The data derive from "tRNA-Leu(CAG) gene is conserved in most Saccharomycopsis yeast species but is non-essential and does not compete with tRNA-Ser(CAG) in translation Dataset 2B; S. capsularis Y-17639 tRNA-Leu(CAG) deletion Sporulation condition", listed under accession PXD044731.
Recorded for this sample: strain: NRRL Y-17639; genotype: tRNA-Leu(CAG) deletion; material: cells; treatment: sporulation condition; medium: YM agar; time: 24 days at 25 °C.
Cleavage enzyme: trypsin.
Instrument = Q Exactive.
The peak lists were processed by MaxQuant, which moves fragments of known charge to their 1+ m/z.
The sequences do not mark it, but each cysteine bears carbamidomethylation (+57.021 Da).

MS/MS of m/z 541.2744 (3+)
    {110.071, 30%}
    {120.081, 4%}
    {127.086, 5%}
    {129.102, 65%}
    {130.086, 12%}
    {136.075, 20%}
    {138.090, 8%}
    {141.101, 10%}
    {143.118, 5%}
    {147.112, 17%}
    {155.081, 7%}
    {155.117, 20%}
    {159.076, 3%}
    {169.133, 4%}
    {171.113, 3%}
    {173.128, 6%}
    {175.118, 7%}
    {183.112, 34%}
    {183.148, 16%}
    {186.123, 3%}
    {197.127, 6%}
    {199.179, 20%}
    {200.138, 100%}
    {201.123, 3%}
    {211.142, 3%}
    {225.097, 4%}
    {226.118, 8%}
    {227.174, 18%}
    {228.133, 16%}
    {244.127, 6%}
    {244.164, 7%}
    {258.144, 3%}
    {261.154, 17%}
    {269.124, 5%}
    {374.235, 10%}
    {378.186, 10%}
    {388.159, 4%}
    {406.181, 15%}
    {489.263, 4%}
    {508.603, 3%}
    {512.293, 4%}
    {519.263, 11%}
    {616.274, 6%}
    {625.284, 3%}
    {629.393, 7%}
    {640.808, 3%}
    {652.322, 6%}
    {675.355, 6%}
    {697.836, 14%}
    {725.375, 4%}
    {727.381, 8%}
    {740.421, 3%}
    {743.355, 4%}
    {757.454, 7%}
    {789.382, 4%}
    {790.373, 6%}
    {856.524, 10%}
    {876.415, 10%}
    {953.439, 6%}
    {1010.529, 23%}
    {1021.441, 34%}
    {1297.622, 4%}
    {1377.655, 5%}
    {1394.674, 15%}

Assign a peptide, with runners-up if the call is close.
NLPGNHISHYDLNK
Assignment confidence: firm

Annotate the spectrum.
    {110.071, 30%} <immonium H>
    {120.081, 4%} <unknown>
    {127.086, 5%} <int PG-28>
    {129.102, 65%} <y1-18>
    {130.086, 12%} <y1-17>
    {136.075, 20%} <immonium Y>
    {138.090, 8%} <unknown>
    {141.101, 10%} <unknown>
    {143.118, 5%} <unknown>
    {147.112, 17%} <y1>
    {155.081, 7%} <int PG>
    {155.117, 20%} <unknown>
    {159.076, 3%} <unknown>
    {169.133, 4%} <unknown>
    {171.113, 3%} <unknown>
    {173.128, 6%} <int IS-28>
    {175.118, 7%} <unknown>
    {183.112, 34%} <int IS-18>
    {183.148, 16%} <int LP-28>
    {186.123, 3%} <unknown>
    {197.127, 6%} <unknown>
    {199.179, 20%} <unknown>
    {200.138, 100%} <a2>
    {201.123, 3%} <int IS>
    {211.142, 3%} <int LP>
    {225.097, 4%} <int SH>
    {226.118, 8%} <unknown>
    {227.174, 18%} <unknown>
    {228.133, 16%} <b2>
    {244.127, 6%} <y2-17>
    {244.164, 7%} <unknown>
    {258.144, 3%} <unknown>
    {261.154, 17%} <y2>
    {269.124, 5%} <int PGN>
    {374.235, 10%} <y3>
    {378.186, 10%} <unknown>
    {388.159, 4%} <int SHY>
    {406.181, 15%} <int PGNH>
    {489.263, 4%} <y4>
    {508.603, 3%} <unknown>
    {512.293, 4%} <unknown>
    {519.263, 11%} <int PGNHI>
    {616.274, 6%} <b6-17>
    {625.284, 3%} <unknown>
    {629.393, 7%} <unknown>
    {640.808, 3%} <y11-17^2>
    {652.322, 6%} <y5>
    {675.355, 6%} <unknown>
    {697.836, 14%} <y12^2>
    {725.375, 4%} <unknown>
    {727.381, 8%} <unknown>
    {740.421, 3%} <unknown>
    {743.355, 4%} <unknown>
    {757.454, 7%} <unknown>
    {789.382, 4%} <y6>
    {790.373, 6%} <unknown>
    {856.524, 10%} <unknown>
    {876.415, 10%} <y7>
    {953.439, 6%} <unknown>
    {1010.529, 23%} <unknown>
    {1021.441, 34%} <unknown>
    {1297.622, 4%} <y11>
    {1377.655, 5%} <y12-17>
    {1394.674, 15%} <y12>

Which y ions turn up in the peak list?
y1, y2, y3, y4, y5, y6, y7, y11 and y12.

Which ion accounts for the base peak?
m/z 200.138 represents a2, namely the first 2 residues (NL), charge 1+, minus CO.

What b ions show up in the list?
b2.

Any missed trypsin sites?
None were missed.